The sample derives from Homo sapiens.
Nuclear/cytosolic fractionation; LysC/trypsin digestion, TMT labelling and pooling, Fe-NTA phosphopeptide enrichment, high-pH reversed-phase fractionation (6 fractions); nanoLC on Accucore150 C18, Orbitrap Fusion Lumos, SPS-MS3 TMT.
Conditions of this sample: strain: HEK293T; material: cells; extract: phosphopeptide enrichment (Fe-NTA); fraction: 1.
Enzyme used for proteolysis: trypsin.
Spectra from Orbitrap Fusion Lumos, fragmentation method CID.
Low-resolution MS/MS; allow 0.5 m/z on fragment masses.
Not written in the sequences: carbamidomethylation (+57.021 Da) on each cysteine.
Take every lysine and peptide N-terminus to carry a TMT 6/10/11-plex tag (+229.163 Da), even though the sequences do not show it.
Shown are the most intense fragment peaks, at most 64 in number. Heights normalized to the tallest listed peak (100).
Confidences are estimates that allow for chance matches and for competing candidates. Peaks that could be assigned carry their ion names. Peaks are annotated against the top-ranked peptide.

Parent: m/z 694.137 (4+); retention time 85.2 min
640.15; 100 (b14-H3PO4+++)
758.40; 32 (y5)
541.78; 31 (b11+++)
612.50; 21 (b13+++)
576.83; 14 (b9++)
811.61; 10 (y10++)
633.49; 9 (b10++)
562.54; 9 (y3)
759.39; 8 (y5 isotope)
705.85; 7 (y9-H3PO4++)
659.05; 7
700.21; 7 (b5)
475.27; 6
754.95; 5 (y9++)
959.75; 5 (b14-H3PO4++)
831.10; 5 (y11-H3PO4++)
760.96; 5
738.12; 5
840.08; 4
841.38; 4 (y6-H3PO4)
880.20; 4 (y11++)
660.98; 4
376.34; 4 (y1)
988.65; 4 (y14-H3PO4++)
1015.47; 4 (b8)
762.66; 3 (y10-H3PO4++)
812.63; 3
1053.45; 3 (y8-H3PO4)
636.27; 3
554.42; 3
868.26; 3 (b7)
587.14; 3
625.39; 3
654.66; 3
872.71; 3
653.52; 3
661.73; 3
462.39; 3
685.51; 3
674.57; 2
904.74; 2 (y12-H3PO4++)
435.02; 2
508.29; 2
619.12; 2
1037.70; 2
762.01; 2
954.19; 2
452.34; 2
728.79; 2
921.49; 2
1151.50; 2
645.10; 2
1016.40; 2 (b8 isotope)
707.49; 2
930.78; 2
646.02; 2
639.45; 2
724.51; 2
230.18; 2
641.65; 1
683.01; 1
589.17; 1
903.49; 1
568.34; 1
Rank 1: SASPQPAFHLKPDT(ph)PVSVK - confident, 98%
Calculated monoisotopic mass: 2772.5184 Da
Matched intensity: 75%
Bond coverage: 10 of 18
Source protein: Protocadherin-9 (PCDH9, Q9HC56)
Taxon: Homo sapiens
Residues whose order the peaks leave open: S1-Q5, P6-A7, P12-D13, P15-V16, S17-V18